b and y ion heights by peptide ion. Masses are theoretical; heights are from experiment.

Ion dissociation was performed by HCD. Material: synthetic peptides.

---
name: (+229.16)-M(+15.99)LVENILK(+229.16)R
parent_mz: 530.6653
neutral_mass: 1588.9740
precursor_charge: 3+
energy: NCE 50
mzs: [175.119,266.692,323.234,377.206,379.776,436.798,490.290,501.319,532.377,550.853,589.358,607.395,645.461,758.545,872.588,1001.630,1100.699]
intensities: [999,48,48,190,48,166,119,71,71,119,48,71,95,48,71,166,71]
assignment: ["y1","y2^2","y3^2","b1","y4^2","y5^2","b2","y6^2","y2","y7^2","b3","y8^2","y3","y4","y5","y6","y7"]

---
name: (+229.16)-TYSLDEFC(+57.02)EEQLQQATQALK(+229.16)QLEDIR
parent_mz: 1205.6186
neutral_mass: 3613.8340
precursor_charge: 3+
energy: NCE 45
mzs: [175.119,288.203,331.218,403.230,494.281,532.273,581.313,645.357,694.397,773.415,809.424,938.467,1085.535,1130.673,1243.757,1245.566,1314.794,1374.609,1442.853,1503.651,1543.901,1614.938]
intensities: [410,999,370,60,240,20,400,40,200,40,849,669,240,40,30,70,30,40,10,30,20,10]
assignment: ["y1","y2","b1","y3","b2","y4","b3","y5","b4","y6","b5","b6","b7","y7","y8","b8","y9","b9","y10","b10","y11","y12"]

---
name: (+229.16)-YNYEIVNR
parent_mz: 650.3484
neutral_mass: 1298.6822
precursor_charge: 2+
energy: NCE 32
mzs: [175.119,289.162,388.230,393.234,501.314,507.276,630.357,670.340,793.420,799.382,907.463,912.466,1011.535,1125.578]
intensities: [500,50,90,160,340,170,70,200,140,999,370,689,330,350]
assignment: ["y1","y2","y3","b1","y4","b2","y5","b3","y6","b4","y7","b5","b6","b7"]

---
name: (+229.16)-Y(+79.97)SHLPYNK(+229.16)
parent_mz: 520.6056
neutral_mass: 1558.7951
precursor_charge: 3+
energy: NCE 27
mzs: [349.149,375.721,376.276,405.691,432.263,454.217,490.319,535.749,592.771,653.382,697.291,750.435,810.375]
intensities: [450,999,60,380,130,40,220,60,30,110,220,470,350]
assignment: ["b3^2","y4^2","y1","b4^2","y5^2","b5^2","y2","b6^2","b7^2","y3","b3","y4","b4"]

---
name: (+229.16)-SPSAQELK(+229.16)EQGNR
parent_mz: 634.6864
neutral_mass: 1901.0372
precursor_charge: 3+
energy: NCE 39
mzs: [175.119,289.162,317.202,346.183,474.242,480.775,501.287,537.317,572.324,601.838,603.284,650.387,665.867,700.383,701.386,714.909,744.902,778.938,793.428,807.449,829.425,864.470,942.509,960.542,1073.626,1202.669]
intensities: [500,40,999,140,360,60,170,320,200,50,100,220,50,120,120,210,60,80,599,50,150,240,30,50,20,20]
assignment: ["y1","y2","b1","y3","y4","y6^2","b3","y7^2","b4","y8^2","y5","b8^2","y9^2","b5","y10^2","b9^2","y11^2","b10^2","y12^2","b11^2","b6","b12^2","b7","y6","y7","y8"]

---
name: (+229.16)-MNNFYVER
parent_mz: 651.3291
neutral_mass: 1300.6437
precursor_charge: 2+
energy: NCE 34
mzs: [175.119,304.162,361.211,403.230,475.254,566.293,589.297,713.362,736.365,827.405,899.428,941.448,998.497,1127.539]
intensities: [999,60,160,40,100,50,300,60,410,60,360,150,160,220]
assignment: ["y1","y2","b1","y3","b2","y4","b3","y5","b4","y6","b5","y7","b6","b7"]

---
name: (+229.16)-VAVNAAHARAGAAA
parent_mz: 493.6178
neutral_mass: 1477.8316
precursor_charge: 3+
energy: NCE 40
mzs: [161.092,329.239,362.696,400.276,446.764,499.344,516.289,587.326,613.387,624.362,659.881,684.424,724.385,755.461,795.422,866.459]
intensities: [140,260,180,999,50,559,480,480,799,170,300,679,739,250,340,70]
assignment: ["y2","b1","y8^2","b2","b7^2","b3","y6","y7","b4","b11^2","b12^2","b5","y8","b6","y9","y10"]

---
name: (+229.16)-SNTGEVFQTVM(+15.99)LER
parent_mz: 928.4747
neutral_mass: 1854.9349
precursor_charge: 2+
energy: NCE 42
mzs: [175.119,304.162,317.202,417.246,431.245,532.293,589.314,718.357,764.397,817.425,964.494,1092.552,1193.600,1292.668]
intensities: [939,110,390,190,320,200,190,999,20,669,260,130,40,20]
assignment: ["y1","y2","b1","y3","b2","b3","b4","b5","y6","b6","b7","b8","b9","b10"]

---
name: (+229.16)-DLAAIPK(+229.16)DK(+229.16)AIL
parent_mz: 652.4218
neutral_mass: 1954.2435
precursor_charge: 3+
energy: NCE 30
mzs: [345.197,458.281,529.318,584.379,600.355,621.913,641.892,673.481,678.455,713.440,713.974,749.492,788.508,806.034,1242.819]
intensities: [258,90,101,135,258,786,999,426,101,314,90,146,34,180,56]
assignment: ["b1","b2","b3","b7^2","b4","y7^2","b8^2","y4","y8^2","b5","y9^2","y10^2","y5","y11^2","y7"]

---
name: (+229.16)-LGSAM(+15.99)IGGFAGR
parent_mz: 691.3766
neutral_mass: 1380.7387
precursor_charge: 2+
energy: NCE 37
mzs: [175.119,232.140,303.178,343.254,400.276,448.226,450.246,487.308,507.267,558.345,564.289,677.373,705.380,818.464,824.408,875.486,895.445,932.507,1039.499,1079.576,1150.613]
intensities: [759,166,185,999,389,111,92,500,166,759,444,444,389,74,37,55,19,278,166,92,37]
assignment: ["y1","y2","y3","b1","b2","y9^2","y4","b3","y5","b4","y6","y7","b5","b6","y8","b7","y9","b8","y11","b9","b10"]

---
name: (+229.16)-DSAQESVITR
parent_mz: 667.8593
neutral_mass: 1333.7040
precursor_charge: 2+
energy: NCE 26
mzs: [175.119,276.167,345.197,389.251,432.229,488.319,503.266,575.351,631.325,704.394,760.367,832.452,847.399,903.489,946.468,990.521,1059.552,1160.600]
intensities: [939,180,999,140,220,80,180,959,220,120,879,170,190,170,519,529,410,370]
assignment: ["y1","y2","b1","y3","b2","y4","b3","y5","b4","y6","b5","y7","b6","y8","b7","y9","b8","b9"]